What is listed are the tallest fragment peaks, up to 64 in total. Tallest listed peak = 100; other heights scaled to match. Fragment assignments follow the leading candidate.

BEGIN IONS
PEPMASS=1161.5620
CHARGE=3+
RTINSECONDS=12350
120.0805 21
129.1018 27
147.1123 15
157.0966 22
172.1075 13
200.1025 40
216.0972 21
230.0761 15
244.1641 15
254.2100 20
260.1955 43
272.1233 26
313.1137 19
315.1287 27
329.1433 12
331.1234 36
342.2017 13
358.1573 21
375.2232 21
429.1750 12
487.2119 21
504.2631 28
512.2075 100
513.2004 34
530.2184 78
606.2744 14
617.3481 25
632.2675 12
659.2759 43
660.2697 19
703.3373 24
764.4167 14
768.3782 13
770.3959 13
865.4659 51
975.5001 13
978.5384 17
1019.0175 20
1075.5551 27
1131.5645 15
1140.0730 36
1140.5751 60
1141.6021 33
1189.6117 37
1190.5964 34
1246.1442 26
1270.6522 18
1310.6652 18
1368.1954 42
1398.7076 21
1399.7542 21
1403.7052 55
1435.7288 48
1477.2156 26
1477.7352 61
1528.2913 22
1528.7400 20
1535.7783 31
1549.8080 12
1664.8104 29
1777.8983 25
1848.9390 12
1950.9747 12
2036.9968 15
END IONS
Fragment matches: 120.0805 is imm F, 129.1018 is y1-18, 147.1123 is y1, 172.1075 is a2, 200.1025 is b2, 216.0972 is internal-NT, 230.0761 is internal-DN, 260.1955 is y2, 313.1137 is internal-DNT-18, 315.1287 is b3, 329.1433 is internal-VDN, 331.1234 is internal-DNT, 342.2017 is internal-ELV, 358.1573 is internal-DEL, 375.2232 is y3, 429.1750 is b4, 504.2631 is y4, 512.2075 is b5-18, 513.2004 is b5-17, 530.2184 is b5, 617.3481 is y5, 659.2759 is b6-18, 660.2697 is b6-17, 764.4167 is y6, 768.3782 is y12^2, 865.4659 is y7, 975.5001 is y16^2, 978.5384 is y8, 1019.0175 is y17^2, 1075.5551 is y18^2, 1131.5645 is y19-17^2, 1140.0730 is y19^2, 1140.5751 is y19^2 13C, 1141.6021 is y9, 1189.6117 is y20^2, 1246.1442 is y21^2, 1270.6522 is y10, 1310.6652 is y22^2, 1368.1954 is y23^2, 1398.7076 is y11, 1403.7052 is y24^2, 1477.2156 is y25^2, 1535.7783 is y12, 1664.8104 is y13, 1777.8983 is y14, 1848.9390 is y15, 2036.9968 is y17
Assignment: [Carbamyl]-GVDNTFADELVELSTALEHQEYITFLEDLK (99%)
Formula: C155H236N36O55
Bond coverage: 28 of 29
Source protein: Complement component 1 Q subcomponent-binding protein, mitochondrial (C1QBP, Q07021)
Residues: 247-276
Measured neutral mass: 3481.664 Da
Order not shown by the fragments: G1-V2

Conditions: Sample origin: Homo sapiens. The sample: run type: fraction series; strain: HEK293; material: cells; dose: 1 mg peptide; fraction: 01. For digestion, trypsin was used. Fragmentation = HCD.